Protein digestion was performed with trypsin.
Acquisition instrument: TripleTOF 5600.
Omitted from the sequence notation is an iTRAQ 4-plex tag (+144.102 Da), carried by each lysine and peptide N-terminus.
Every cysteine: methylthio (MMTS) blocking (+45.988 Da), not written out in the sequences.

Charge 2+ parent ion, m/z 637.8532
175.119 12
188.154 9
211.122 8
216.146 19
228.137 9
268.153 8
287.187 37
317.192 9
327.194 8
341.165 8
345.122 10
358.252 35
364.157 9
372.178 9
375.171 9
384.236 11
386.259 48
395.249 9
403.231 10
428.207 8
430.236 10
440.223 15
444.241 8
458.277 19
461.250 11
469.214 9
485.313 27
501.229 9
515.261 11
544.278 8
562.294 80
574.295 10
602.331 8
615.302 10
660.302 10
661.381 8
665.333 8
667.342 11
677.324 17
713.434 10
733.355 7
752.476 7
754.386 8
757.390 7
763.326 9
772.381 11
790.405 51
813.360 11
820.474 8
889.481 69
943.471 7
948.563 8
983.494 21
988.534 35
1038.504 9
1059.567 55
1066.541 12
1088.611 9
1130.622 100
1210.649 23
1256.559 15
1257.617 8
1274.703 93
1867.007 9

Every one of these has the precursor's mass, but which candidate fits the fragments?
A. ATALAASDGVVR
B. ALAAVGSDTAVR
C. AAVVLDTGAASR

C

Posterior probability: 0.99
Peak identities:
175.119  y1
188.154  a1
216.146  b1
287.187  b2
358.252  a3
386.259  b3
461.250  y5
485.313  b4
544.278  y6-H2O
562.294  y6
660.302  y7-NH3
677.324  y7
713.434  b6
772.381  y8-H2O
790.405  y8
889.481  y9
988.534  y10
1059.567  y11